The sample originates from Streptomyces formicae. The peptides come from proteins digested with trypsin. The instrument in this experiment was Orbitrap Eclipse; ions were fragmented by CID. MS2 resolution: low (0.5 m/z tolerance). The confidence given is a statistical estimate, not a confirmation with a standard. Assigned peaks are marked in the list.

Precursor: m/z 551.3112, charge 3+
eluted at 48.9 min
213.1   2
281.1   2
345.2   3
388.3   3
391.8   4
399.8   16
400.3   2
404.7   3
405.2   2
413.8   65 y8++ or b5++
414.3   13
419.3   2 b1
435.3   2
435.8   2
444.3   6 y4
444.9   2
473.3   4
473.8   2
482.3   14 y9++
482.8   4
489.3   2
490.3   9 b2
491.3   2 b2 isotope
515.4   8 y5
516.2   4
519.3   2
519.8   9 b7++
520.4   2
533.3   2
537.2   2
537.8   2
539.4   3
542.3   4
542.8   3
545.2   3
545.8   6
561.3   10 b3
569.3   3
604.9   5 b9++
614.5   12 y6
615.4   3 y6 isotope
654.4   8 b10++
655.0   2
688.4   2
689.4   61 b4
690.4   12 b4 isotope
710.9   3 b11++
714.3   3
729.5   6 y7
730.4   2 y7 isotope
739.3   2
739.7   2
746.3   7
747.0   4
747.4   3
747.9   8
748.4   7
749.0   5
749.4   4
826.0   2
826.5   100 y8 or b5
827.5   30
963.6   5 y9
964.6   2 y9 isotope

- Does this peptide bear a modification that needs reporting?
  Yes (a TMTpro tag on the N-terminus).

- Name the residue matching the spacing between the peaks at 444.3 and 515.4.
  Gap 71.1: alanine (A), residue mass 71.0.

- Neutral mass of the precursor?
  First m/z − 1.00728, then × 3: 1650.912 Da.

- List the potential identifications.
  - [+304.2071]-NAAQHPDVAVIGR, probability 99%

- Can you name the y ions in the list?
  y4, y5, y6, y7 and y9.